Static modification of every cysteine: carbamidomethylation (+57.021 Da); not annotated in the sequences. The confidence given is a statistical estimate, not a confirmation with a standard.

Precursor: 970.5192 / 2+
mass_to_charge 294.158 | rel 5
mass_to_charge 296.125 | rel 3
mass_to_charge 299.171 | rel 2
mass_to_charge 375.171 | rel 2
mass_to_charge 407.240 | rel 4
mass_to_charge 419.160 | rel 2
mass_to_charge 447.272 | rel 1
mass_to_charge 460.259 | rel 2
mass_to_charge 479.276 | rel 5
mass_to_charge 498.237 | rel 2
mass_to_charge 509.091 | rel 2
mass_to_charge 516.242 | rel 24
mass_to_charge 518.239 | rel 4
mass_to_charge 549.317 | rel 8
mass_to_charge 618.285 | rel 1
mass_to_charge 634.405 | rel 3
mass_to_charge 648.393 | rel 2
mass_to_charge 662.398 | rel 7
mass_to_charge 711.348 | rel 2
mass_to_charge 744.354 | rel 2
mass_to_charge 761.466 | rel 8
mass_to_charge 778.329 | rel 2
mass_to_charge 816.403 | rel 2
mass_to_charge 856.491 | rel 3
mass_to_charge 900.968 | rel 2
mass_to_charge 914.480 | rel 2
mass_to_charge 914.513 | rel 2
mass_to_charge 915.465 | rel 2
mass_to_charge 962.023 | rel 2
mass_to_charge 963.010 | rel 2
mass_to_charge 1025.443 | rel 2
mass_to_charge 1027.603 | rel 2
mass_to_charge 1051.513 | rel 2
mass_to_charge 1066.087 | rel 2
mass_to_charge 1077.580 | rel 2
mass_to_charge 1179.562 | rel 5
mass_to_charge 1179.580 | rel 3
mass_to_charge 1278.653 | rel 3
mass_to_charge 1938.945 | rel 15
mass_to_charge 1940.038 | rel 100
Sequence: GHVIAALVGAHAVLDPEDR
P(correct): 0.90
Also possible: none found
Modifications: none
Molecular formula: C85H138N26O26
Monoisotopic mass: 1939.0276 Da
Intensity explained: 72%
Order not fixed by the main ion series: G1-V3, G9-A10, H11-V13, L14-D15, P16-R19
Interpreted peaks:
- 516.242: y4
- 744.354: y6
- 1051.513: y9
- 1179.580: y11
- 1278.653: y12
- 294.158: b3
- 407.240: b4
- 549.317: b6
- 662.398: b7
- 761.466: b8
- 498.237: y4-H2O
- 460.259: b5-H2O
- 634.405: a7
- 962.023: parent-NH3 2+
- 1940.038: parent

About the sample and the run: Organism: Caulobacter vibrioides NA1000. Recorded for this sample: strain: NA1000; material: whole cells. The sample was digested using trypsin. The instrument in this experiment was timsTOF Pro.